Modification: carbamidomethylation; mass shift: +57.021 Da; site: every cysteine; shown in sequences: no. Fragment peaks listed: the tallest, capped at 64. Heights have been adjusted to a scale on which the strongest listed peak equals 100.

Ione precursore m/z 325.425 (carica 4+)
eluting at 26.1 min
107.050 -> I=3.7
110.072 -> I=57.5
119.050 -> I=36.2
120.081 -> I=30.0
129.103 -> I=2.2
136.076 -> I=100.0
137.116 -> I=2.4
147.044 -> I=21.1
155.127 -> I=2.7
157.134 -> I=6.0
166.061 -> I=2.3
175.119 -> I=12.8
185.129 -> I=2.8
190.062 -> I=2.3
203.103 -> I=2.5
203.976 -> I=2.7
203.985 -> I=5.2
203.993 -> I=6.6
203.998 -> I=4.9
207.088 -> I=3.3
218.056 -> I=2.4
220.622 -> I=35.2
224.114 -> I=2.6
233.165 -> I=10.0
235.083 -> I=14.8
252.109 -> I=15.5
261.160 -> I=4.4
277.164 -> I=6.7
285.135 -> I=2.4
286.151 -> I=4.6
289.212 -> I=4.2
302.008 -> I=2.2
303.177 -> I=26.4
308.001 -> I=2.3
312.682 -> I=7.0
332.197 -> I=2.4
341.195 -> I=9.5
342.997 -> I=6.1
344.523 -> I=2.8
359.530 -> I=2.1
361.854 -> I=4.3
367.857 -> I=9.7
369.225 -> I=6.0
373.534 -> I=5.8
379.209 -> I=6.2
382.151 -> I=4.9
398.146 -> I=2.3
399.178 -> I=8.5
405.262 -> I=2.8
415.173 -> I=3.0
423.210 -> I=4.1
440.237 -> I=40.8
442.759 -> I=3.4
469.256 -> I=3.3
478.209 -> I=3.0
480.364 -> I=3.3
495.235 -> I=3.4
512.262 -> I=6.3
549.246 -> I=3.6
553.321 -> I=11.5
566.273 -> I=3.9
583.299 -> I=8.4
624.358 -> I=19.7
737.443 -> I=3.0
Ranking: {"YNHFLAIHQR": "confident"}
Mods: none | Elemental formula: C60H87N19O14 | Intensity explained: 71% | Bonds covered: 9 of 9 | Source protein: Zinc finger and BTB domain-containing protein 24 (ZBTB24, O43167) | Protein positions: 305-314 | Residues whose order the peaks leave open: none
Identified fragments:
H immonium	110.072
F immonium	120.081
Y immonium	136.076
int(LA-CO)	157.134
y1	175.119
int(LA)	185.129
y3++	220.622
int(NH-CO)	224.114
int(FL-CO)	233.165
int(NH)	252.109
int(FL)	261.160
y4++	277.164
int(HF)	285.135
y2-NH3	286.151
y2	303.177
y5++	312.682
int(FLA)	332.197
y8+++	341.195
y6++	369.225
y9+++	379.209
b3-NH3	398.146
int(NHF)	399.178
b3	415.173
y3-NH3	423.210
y3	440.237
y7++	442.759
int(HFLA)	469.256
int(NHFL)	512.262
y4	553.321
y5	624.358
y6	737.443

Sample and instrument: The sample under study is from Homo sapiens. The sample: strain: HEK293; material: cells; method: SILAC labelling; fraction: 01. Protease for the digest: trypsin. Fragmentation was carried out by HCD.